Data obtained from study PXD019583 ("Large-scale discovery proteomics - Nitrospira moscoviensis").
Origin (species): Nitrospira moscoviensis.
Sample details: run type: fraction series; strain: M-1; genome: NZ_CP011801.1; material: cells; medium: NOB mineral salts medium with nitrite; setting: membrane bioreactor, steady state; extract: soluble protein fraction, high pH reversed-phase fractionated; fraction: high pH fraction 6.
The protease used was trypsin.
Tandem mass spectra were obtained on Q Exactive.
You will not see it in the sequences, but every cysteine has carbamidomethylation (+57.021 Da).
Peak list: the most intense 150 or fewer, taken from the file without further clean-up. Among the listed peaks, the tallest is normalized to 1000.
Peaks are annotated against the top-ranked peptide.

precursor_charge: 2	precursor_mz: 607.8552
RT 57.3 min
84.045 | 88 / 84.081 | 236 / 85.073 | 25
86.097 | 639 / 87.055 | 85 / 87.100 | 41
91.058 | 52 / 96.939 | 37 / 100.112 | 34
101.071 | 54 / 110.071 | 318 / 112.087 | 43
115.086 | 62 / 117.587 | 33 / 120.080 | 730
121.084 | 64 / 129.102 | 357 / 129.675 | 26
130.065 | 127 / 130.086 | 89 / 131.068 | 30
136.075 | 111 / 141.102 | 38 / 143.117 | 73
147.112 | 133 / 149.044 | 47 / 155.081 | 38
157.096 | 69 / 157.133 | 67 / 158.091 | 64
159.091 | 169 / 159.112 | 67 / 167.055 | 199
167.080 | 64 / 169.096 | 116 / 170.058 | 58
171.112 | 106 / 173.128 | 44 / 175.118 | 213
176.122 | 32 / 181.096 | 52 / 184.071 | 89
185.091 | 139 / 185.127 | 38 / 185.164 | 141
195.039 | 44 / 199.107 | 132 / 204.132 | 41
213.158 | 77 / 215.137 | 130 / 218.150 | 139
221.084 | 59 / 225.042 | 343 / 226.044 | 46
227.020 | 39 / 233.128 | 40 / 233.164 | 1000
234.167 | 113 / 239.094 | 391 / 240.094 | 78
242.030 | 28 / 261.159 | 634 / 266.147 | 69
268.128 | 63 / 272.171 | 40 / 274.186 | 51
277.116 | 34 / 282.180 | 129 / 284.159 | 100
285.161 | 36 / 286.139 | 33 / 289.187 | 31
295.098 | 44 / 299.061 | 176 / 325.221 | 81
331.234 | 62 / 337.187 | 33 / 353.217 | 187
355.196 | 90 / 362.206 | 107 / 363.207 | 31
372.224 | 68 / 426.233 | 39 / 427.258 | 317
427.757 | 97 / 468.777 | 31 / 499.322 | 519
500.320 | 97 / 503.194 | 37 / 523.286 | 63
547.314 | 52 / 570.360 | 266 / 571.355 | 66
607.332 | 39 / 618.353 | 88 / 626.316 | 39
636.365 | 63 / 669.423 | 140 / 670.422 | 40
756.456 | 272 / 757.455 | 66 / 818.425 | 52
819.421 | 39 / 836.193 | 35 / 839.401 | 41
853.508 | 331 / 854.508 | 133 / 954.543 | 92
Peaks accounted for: 84.081 = imm(K-NH3) | 86.097 = imm(L/I) | 87.100 = imm(L/I) isotope | 120.080 = imm(F) | 121.084 = imm(F) isotope | 129.102 = y1-H2O | 130.086 = y1-NH3 | 141.102 = AP-CO internal | 143.117 = VA-CO internal | 147.112 = y1 | 157.096 = PS-CO internal | 157.133 = AL-CO internal | 167.080 = PS-H2O internal | 169.096 = AP internal | 171.112 = VA internal | 181.096 = TP-H2O internal | 185.091 = PS internal | 185.127 = AL internal | 199.107 = TP internal | 215.137 = LT internal | 218.150 = y2 | 233.164 = a2 | 234.167 = a2 isotope | 261.159 = b2 | 266.147 = PSV-H2O internal | 268.128 = TPS-H2O internal | 282.180 = PAL internal | 284.159 = PSV internal | 285.161 = PSV internal isotope | 286.139 = TPS internal | 331.234 = y3 | 353.217 = APAL internal | 355.196 = PSVA internal | 362.206 = b3 | 363.207 = b3 isotope | 427.258 = y9++ | 427.757 = y9++ isotope | 468.777 = y10-H2O++ | 499.322 = y5 | 500.320 = y5 isotope | 523.286 = PSVAPA internal | 570.360 = y6 | 669.423 = y7 | 670.422 = y7 isotope | 756.456 = y8 | 757.455 = y8 isotope | 853.508 = y9 | 854.508 = y9 isotope | 954.543 = y10
Proposed sequence: FLTPSVAPALAK
Estimated confidence: 99%
Precursor error: -9.2 ppm
Share of listed intensity explained: 65%
Bond coverage: 9 of 11
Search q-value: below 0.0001
From protein: Glutamate--tRNA ligase (gltX, A0A0K2GIC9)
Species: Nitrospira moscoviensis
Measured neutral mass: 1213.696 Da